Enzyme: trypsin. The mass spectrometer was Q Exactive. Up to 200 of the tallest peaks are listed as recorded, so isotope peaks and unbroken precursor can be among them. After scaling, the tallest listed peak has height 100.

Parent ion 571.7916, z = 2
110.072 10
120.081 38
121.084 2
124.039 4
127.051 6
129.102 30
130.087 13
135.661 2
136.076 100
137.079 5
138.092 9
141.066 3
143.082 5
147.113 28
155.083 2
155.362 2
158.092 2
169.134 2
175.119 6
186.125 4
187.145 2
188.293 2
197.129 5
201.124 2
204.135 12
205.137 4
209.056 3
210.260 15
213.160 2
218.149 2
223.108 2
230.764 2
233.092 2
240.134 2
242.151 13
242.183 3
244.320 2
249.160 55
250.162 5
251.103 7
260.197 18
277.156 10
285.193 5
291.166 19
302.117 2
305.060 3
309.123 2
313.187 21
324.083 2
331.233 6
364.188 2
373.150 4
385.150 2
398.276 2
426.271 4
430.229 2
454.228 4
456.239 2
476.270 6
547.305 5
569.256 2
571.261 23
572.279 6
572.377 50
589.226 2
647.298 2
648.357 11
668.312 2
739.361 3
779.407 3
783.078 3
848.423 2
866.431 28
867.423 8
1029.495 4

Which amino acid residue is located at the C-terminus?
Lysine (K).

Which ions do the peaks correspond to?
m/z 147.113: y1 +K
m/z 260.197: y2 +L
m/z 476.270: y4 +SE
m/z 547.305: y5 +A
m/z 648.357: y6 +T
m/z 779.407: y7 +M
m/z 866.431: y8 +S
m/z 1029.495: y9 +Y
m/z 277.156: b2 +LY
m/z 364.188: b3 +S
m/z 129.102: y1-H2O
m/z 130.087: y1-NH3
m/z 848.423: y8-H2O
m/z 249.160: a2
m/z 223.108: internal-YS-CO
m/z 233.092: internal-YS-H2O
m/z 251.103: internal-YS
m/z 136.076: Y immonium
m/z 137.079: Y immonium 13C
m/z 250.162: a2 13C

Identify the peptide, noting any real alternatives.
LYSMTASELK
ID confidence: secure, 99%

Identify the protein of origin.
Probable flagellar hook-length control protein (fliK, P23451), residues 234 to 243.

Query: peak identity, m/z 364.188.
The identity of the m/z 364.188 peak is b3: the first 3 residues (LYS), charge 1+.

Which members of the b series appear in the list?
b2 and b3.